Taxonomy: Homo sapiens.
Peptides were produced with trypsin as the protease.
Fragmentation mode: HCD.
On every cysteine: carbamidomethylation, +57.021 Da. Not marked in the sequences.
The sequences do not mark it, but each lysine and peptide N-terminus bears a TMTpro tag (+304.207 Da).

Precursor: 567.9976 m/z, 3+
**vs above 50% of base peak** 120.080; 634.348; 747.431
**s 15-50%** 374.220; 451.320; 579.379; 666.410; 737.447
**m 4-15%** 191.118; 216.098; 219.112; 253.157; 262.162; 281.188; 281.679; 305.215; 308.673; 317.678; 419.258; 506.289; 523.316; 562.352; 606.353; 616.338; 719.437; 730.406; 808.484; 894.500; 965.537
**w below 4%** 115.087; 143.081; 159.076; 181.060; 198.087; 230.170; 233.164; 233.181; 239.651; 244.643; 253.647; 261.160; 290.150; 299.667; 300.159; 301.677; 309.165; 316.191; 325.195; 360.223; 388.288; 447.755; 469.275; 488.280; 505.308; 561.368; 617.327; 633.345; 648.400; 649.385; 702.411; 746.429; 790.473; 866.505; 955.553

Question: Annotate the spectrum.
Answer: 451.320 -> y1; 579.379 -> y2; 666.410 -> y3; 737.447 -> y4; 808.484 -> y5; 955.553 -> y6; 419.258 -> b1; 506.289 -> b2; 634.348 -> b3; 747.431 -> b4; 894.500 -> b5; 965.537 -> b6; 561.368 -> y2-H2O; 562.352 -> y2-NH3; 281.679 -> y2-NH3 2+; 648.400 -> y3-H2O; 649.385 -> y3-NH3; 325.195 -> y3-NH3 2+; 719.437 -> y4-H2O; 360.223 -> y4-H2O 2+; 790.473 -> y5-H2O; 469.275 -> y6-H2O 2+; 488.280 -> b2-H2O; 616.338 -> b3-H2O; 617.327 -> b3-NH3; 730.406 -> b4-NH3; 606.353 -> a3; 866.505 -> a5; 115.087 -> internal AA-CO; 143.081 -> internal AA; 159.076 -> internal AS; 191.118 -> internal FA-CO; 198.087 -> internal SQ-H2O; 216.098 -> internal SQ; 219.112 -> internal FA; 233.164 -> internal LF-CO; 261.160 -> internal LF; 290.150 -> internal FAA; 120.080 -> immonium F; 305.215 -> whole tag

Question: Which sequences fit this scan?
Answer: NSQLFAASQK
Probability correct: 99%

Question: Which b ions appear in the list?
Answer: b1, b2, b3, b4, b5 and b6.